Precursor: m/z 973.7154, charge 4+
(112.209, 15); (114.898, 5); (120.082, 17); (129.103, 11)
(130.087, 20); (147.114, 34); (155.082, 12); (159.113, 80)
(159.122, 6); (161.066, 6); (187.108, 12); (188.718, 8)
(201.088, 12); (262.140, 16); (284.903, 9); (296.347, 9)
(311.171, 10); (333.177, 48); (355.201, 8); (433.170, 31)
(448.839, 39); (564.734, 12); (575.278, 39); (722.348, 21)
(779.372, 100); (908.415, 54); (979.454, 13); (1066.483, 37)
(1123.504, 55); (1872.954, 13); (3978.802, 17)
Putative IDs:
  SVPGYDASGHVEDLAAEQNTQITSIAIGSAEGFNQADK as its M+1 isotope, probable
Calculated mass: 3889.8242 Da | Explained intensity: 80% | Bond coverage: 11 of 37 | Observed mass: 3890.832 Da (M+1 peak)
Peak annotations: imm. F 120.082 | y1-H2O 129.103 | y1-NH3 130.087 | y1 147.114 | int(PG) 155.082 | a2 159.113 | b2 187.108 | int(AE) 201.088 | y2 262.140 | y3 333.177 | int(PGYD) 433.170 | y5 575.278 | y6 722.348 | y7 779.372 | y8 908.415 | y9 979.454 | y10 1066.483 | y11 1123.504

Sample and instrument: The sample material stems from Homo sapiens. MS/MS fragmentation: HCD.